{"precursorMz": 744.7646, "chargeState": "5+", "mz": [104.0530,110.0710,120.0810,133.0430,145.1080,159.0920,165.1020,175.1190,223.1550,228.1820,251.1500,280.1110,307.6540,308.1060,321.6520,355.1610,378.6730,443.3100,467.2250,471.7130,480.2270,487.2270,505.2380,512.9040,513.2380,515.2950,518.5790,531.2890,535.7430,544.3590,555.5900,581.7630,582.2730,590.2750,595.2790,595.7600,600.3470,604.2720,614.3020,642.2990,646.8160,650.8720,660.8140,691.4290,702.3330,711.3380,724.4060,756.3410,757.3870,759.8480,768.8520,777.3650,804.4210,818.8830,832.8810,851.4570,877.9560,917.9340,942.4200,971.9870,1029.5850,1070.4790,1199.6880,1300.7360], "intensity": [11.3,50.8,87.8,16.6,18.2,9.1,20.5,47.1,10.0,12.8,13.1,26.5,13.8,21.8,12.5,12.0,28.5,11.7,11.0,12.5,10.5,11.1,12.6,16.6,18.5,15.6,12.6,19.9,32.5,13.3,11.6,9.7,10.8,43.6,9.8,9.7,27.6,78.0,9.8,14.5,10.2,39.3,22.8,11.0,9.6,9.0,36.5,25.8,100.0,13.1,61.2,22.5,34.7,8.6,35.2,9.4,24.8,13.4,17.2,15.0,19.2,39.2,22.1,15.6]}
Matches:
- (itraq4)-EGSSHNWQHITDQIGMFC(cam)FTGLK(itraq4)PEQVER - very high, 99%
Mods: an iTRAQ 4-plex tag on the N-terminus, carbamidomethylation on C18 and an iTRAQ 4-plex tag on K23
Precursor error: +0.1 ppm
Matched intensity: 86%
Order not fixed by the main ion series: E1-S4, G21-L22, P24-E25, Q26-E28
Fragment annotation: immonium M 104.0530, immonium H 110.0710, immonium F 120.0810, immonium C(cam) 133.0430, cleaved tag 145.1080, immonium W 159.0920, y1 175.1190, internal-HI-CO 223.1550, internal-HI 251.1500, internal-FC(cam)-CO 280.1110, internal-FC(cam) 308.1060, b5 2+ 321.6520, internal-PEQ 355.1610, b6 2+ 378.6730, internal-GLK(itraq4) 443.3100, internal-HITD 467.2250, b7 2+ 471.7130, b4-H2O 487.2270, b4 505.2380, b12 3+ 512.9040, b12 3+ isotope 513.2380, y7 2+ 515.2950, y4 531.2890, b8 2+ 535.7430, internal-TGLK(itraq4) 544.3590, b13 3+ 555.5900, b9-NH3 2+ 595.7600, y9 2+ 600.3470, b9 2+ 604.2720, a5 614.3020, b5 642.2990, y10 2+ 650.8720, b10 2+ 660.8140, b11-H2O 2+ 702.3330, b11 2+ 711.3380, y11 2+ 724.4060, b6 756.3410, y6 757.3870, b12-H2O 2+ 759.8480, b12 2+ 768.8520, y12 2+ 804.4210, b13 2+ 832.8810, y13 2+ 877.9560, b15 2+ 917.9340, b7 942.4200, y15 2+ 971.9870, y7 1029.5850, b8 1070.4790, y9 1199.6880, y10 1300.7360

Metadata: The sample originates from Mus musculus. The digestion used trypsin. Data acquired on Q Exactive.